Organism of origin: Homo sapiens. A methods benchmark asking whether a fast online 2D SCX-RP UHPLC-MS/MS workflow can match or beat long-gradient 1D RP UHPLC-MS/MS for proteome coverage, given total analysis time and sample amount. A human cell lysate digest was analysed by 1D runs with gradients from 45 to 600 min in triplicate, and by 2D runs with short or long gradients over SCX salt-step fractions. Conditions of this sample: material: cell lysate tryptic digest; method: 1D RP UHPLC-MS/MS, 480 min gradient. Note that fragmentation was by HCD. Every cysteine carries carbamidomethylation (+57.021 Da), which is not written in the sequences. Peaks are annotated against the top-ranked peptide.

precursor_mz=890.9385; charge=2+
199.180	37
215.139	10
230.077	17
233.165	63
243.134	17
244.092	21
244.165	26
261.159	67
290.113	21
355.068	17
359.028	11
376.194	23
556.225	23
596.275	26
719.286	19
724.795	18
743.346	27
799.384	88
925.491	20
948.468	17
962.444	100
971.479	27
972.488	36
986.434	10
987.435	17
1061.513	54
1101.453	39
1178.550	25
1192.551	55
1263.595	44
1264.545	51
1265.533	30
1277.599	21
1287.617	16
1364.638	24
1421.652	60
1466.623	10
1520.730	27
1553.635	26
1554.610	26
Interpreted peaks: y2 = 244.165; y7 = 799.384; y8 = 962.444; y9 = 1061.513; y10 = 1192.551; y11 = 1263.595; y12 = 1364.638; y13 = 1421.652; y14 = 1520.730; b2 = 261.159; a2 = 233.165; int(PEEAE) = 556.225
Proposed peptides:
- FIVGTAMVYPEEAEPK: high
Modifications: none
Theoretical neutral mass: 1779.8753 Da
Precursor mass error: -7.2 ppm
Intensity explained: 50%
Taxon: Homo sapiens
Stretches of unproven order: F1-I2, P10-E14, P15-K16